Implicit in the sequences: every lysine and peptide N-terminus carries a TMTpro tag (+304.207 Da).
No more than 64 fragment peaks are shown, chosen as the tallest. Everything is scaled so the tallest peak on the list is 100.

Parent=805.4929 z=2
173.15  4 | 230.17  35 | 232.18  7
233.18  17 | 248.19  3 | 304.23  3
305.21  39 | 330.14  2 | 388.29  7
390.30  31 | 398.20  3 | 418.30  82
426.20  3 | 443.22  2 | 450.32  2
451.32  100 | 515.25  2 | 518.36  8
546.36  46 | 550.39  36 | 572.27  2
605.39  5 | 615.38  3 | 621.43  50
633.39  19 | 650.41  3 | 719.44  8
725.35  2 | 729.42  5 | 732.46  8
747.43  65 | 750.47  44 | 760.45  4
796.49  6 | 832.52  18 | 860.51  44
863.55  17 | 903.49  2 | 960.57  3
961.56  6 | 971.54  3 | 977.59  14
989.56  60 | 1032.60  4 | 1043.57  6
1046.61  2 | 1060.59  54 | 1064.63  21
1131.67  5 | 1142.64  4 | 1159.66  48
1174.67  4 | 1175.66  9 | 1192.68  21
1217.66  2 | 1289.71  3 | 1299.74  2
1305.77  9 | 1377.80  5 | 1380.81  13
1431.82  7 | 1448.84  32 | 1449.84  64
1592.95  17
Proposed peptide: LQSNIEAVK (confidence 0.99)
Monoisotopic mass: 1608.9696 Da
Precursor mass error: +1.0 ppm
Bond coverage: 8 of 8
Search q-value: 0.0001
Protein: Myoferlin (Myof, Q69ZN7)
Location: 654-662
Protein's organism: Mus musculus
Observed mass: 1608.971 Da
Marked peaks: 451.32 (y1) | 418.30 (b1) | 747.43 (b4) | 989.56 (b6) | 1060.59 (b7) | 621.43 (y3) | 1159.66 (b8) | 546.36 (b2) | 750.47 (y4) | 860.51 (b5) | 305.21 (tag ion) | 550.39 (y2) | 390.30 (a1) | 1064.63 (y7) | 1192.68 (y8) | 633.39 (b3) | 832.52 (a5) | 863.55 (y5) | 977.59 (y6) | 1175.66 (y8-NH3) | 732.46 (y4-H2O) | 719.44 (a4) | 518.36 (a2) | 796.49 (parent-H2O^2) | 961.56 (a6) | 1043.57 (b7-NH3) | 729.42 (b4-H2O) | 605.39 (a3) | 1131.67 (a8) | 1174.67 (y8-H2O) | 1142.64 (b8-NH3) | 1032.60 (a7) | 615.38 (b3-H2O) | 960.57 (y6-NH3) | 971.54 (b6-H2O) | 443.22 (int. QSNI) | 330.14 (int. QSN) | 1046.61 (y7-H2O)

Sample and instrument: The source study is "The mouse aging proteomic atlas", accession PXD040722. Origin (species): Mus musculus. Sample details: strain: C57BL/6J; genotype: wild type; mixed in run: ages 6, 15, 24 and 30 months. Digested with trypsin. Source instrument: Orbitrap Fusion Lumos.